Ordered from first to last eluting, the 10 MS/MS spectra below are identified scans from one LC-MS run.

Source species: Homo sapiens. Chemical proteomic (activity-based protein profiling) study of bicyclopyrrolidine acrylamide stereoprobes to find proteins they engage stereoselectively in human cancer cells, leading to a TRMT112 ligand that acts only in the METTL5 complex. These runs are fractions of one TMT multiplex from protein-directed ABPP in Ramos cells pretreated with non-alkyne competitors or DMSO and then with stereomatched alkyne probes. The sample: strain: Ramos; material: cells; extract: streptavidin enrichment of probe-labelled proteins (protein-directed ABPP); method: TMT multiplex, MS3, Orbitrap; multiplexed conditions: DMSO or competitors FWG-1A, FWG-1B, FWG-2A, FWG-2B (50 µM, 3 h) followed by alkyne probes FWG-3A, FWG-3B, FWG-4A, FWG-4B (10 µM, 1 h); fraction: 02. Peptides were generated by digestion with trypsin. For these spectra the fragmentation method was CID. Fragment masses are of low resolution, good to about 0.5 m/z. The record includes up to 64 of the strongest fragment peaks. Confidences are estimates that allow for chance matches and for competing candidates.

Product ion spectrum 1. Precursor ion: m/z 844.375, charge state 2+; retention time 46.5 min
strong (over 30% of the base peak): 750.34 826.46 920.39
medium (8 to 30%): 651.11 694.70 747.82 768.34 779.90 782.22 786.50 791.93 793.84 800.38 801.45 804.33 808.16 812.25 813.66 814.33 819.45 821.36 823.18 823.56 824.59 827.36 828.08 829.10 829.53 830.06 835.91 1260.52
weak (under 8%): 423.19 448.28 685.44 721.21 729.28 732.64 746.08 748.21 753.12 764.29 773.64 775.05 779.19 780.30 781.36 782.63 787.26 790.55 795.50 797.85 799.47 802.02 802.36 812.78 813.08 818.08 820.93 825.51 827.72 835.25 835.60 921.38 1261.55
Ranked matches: {"[Acetyl]-SGLQGPSVGDGC[Carbamidomethyl]NGGGAR": 0.90}
From protein: PIDD1 alternative open reading frame protein (PIDD1, C0HMD6) | Residues: 2-19
Annotated peaks:
651.11	b7-18
694.70	y15^2
748.21	y8
750.34	b8-18
768.34	b8
779.90	y17^2
920.39	y10
921.38	y10 iso1
1260.52	y14
1261.55	y14 iso1

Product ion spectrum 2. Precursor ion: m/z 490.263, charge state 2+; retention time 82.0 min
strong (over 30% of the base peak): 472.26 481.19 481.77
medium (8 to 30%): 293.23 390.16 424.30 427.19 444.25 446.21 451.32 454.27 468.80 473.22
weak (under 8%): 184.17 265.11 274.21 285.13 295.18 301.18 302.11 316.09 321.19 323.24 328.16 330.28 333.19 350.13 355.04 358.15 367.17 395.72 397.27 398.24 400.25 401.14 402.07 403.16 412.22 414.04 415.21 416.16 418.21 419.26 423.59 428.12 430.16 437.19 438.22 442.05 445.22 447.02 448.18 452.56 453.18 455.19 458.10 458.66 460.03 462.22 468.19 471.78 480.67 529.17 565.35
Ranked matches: {"[Acetyl]-M[Oxidation]GAPGGK[TMTpro]": 0.85}
From protein: Uncharacterized protein C11orf98 (C11orf98, E9PRG8) | Residues: 1-7
Annotated peaks:
415.21	b4
444.25	a5
451.32	y1
454.27	b5-18
472.26	b5
473.22	b5 iso1
481.19	precursor-18^2
529.17	b6
565.35	y3

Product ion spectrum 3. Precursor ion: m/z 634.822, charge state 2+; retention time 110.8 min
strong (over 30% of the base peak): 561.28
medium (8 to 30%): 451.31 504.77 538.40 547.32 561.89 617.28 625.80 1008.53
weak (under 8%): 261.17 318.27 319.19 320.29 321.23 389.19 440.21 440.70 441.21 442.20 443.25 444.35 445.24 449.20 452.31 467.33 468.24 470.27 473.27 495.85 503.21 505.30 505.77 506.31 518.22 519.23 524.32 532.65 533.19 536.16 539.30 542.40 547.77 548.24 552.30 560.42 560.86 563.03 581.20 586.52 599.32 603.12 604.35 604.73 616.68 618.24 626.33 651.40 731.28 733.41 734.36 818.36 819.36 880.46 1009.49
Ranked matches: {"[Acetyl]-MEAEDLSK[TMTpro]": 0.90}
From protein: WD repeat- and FYVE domain-containing protein 4 (WDFY4, Q6ZS81) | Residues: 1-8
Annotated peaks:
451.31	y1
452.31	y1 iso1
538.40	y2
539.30	y2 iso1
618.24	b5
625.80	precursor-18^2
731.28	b6
818.36	b7
819.36	b7 iso1

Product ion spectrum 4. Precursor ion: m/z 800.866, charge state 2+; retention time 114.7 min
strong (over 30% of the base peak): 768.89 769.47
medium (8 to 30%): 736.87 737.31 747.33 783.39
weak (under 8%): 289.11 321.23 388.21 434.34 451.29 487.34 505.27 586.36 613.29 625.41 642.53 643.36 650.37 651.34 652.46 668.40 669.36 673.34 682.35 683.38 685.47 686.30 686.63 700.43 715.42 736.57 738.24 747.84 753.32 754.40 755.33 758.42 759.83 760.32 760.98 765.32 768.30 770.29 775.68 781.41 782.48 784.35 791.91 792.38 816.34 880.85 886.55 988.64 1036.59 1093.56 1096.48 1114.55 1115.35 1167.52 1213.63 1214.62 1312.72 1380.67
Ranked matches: {"[TMTpro]-EAPAM[Oxidation]GSEEGM[Oxidation]R": 0.90}
From protein: Mitotic deacetylase-associated SANT domain protein (MIDEAS, Q6PJG2) | Residues: 424-435
Annotated peaks:
434.34	b1
487.34	b2-18
781.41	y7
782.48	y7 iso1
791.91	precursor-18^2

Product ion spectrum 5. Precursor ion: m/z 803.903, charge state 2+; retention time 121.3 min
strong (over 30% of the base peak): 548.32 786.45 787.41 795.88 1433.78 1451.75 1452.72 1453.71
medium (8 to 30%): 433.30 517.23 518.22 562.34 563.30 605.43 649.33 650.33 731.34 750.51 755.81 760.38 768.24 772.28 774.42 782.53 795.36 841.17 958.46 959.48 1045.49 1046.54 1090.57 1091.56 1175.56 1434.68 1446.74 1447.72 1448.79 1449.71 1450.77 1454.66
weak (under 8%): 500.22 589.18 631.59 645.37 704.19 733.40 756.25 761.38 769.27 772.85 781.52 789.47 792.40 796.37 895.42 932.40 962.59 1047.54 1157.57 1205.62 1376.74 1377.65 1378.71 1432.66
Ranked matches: {"[TMTpro]-QESPSQENIDR": 0.90}
From protein: NEDD8 ultimate buster 1 (NUB1, Q9Y5A7) | Residues: 487-497
Annotated peaks:
433.30	b1
500.22	y4-17
517.23	y4
562.34	b2
563.30	b2 iso1
649.33	b3
650.33	b3 iso1
756.25	y6-18
774.42	y6
795.88	precursor-17^2
958.46	y8
1045.49	y9
1090.57	b7
1157.57	y10-17
1432.66	b10

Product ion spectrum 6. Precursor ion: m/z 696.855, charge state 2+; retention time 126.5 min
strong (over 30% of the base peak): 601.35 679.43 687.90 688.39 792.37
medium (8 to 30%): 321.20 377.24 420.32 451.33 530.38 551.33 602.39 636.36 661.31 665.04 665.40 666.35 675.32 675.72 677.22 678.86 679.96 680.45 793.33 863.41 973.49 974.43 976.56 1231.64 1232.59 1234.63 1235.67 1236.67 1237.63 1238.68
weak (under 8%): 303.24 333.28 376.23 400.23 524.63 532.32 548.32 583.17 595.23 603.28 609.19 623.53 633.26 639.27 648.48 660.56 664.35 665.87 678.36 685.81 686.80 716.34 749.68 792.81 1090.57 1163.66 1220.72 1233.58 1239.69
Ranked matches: {"[TMTpro]-DQEDALNQR": 0.99}
From protein: Terminal uridylyltransferase 7 (TUT7, Q5VYS8) | Residues: 1371-1379
Annotated peaks:
303.24	y2
400.23	y3-17
420.32	b1
530.38	y4 or b2-18
548.32	b2
601.35	y5
602.39	y5 iso1
677.22	b3
678.36	b3 iso1
687.90	precursor-18^2
716.34	y6
792.37	b4
863.41	b5
973.49	y8
974.43	y8 iso1
976.56	b6
1090.57	b7

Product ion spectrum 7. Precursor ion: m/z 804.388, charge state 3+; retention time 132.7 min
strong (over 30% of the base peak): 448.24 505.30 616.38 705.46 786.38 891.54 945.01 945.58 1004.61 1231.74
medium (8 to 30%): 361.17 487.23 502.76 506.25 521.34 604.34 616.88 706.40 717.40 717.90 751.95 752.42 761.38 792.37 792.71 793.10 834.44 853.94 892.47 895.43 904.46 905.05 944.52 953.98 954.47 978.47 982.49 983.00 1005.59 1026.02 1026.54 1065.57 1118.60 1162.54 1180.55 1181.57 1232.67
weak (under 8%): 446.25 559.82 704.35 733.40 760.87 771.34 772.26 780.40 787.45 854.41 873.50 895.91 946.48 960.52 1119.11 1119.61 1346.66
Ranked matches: {"[TMTpro]-SEPSGEINIDSSGETVGSGER": 0.99}
From protein: Condensin-2 complex subunit D3 (NCAPD3, P42695) | Residues: 520-540
Annotated peaks:
361.17	y3
448.24	y4
487.23	y5-18
505.30	y5
506.25	y5 iso1
521.34	b2
559.82	b8^2
604.34	y6
616.38	b9^2
704.35	y14^2
705.46	b4 or y7
717.40	b11^2
751.95	b12-18^2 or y15-18^2
780.40	b13-18^2
834.44	y8
853.94	y17^2 or b14^2
891.54	b6 or y9
904.46	b15^2
945.01	b16-18^2
953.98	b16^2
960.52	y10-18
978.47	y10
982.49	b17^2
1004.61	b7
1005.59	b7 iso1
1026.02	b18^2
1065.57	y11
1118.60	b8
1119.11	b20^2
1162.54	y12-18
1180.55	y12
1181.57	y12 iso1
1231.74	b9
1232.67	b9 iso1
1346.66	b10

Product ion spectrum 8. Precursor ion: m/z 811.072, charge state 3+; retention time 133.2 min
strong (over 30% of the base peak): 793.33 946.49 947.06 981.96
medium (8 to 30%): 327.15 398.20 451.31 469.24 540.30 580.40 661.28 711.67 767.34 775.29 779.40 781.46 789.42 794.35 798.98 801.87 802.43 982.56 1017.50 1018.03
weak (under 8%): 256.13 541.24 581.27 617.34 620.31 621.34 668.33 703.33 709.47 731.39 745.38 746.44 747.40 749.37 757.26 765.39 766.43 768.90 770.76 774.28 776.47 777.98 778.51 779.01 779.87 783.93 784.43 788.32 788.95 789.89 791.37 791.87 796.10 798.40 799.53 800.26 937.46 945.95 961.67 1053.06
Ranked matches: {"[Acetyl]-AAAAAAAPSGGGGGGEEERLEEK[TMTpro]": 0.99}
From protein: Isoform B of Methyl-CpG-binding protein 2 (MECP2, P51608-2) | Residues: 2-24
Annotated peaks:
256.13	b3
327.15	b4
398.20	b5
451.31	y1
469.24	b6
540.30	b7
541.24	b7 iso1
580.40	y2
581.27	y2 iso1
709.47	y3
768.90	y11^2
781.46	b10
946.49	y16^2
981.96	y17^2
1017.50	y18^2
1053.06	y19^2

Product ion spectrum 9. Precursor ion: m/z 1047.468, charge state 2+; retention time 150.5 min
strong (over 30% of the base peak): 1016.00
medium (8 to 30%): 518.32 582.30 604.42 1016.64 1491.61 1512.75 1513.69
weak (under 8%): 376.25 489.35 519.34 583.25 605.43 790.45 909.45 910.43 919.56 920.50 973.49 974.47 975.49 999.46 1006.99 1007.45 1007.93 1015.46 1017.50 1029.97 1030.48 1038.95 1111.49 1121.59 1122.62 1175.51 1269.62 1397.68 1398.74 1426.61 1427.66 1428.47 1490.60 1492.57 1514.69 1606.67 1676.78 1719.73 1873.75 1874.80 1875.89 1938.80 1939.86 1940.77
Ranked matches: {"[TMTpro]-ALDGEESDFEDYPM[Oxidation]R": 0.90}
From protein: Spindle and kinetochore-associated protein 3 (SKA3, Q8IX90) | Residues: 28-42
Annotated peaks:
376.25	b1
489.35	b2
582.30	y4
583.25	y4 iso1
604.42	b3
605.43	b3 iso1
790.45	b5
919.56	b6
973.49	y7
1121.59	b8
1397.68	b10
1490.60	y12
1512.75	b11

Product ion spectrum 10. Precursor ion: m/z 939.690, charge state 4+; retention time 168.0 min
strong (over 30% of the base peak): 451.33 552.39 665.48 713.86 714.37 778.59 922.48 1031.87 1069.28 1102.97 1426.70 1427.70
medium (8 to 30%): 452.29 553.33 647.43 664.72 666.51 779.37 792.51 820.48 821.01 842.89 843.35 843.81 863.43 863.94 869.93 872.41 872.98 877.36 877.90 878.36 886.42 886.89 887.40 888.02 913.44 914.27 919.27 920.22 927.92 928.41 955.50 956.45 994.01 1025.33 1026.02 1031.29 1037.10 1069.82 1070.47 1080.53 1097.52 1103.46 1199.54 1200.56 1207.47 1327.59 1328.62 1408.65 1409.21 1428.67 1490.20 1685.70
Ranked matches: {"[TMTpro]-QDEDYDEQVEESLQDEDDNDVYILTK[TMTpro]": 0.90}
From protein: Importin-5 (IPO5, O00410) | Residues: 816-841
Annotated peaks:
451.33	y1
452.29	y1 iso1
552.39	y2
553.33	y2 iso1
647.43	y3-18
665.48	y3
666.51	y3 iso1
713.86	b9^2
778.59	y4
792.51	b4
872.41	y12^2
955.50	b5
956.45	b5 iso1
1199.54	b7
1327.59	b8
1426.70	b9
1427.70	b9 iso1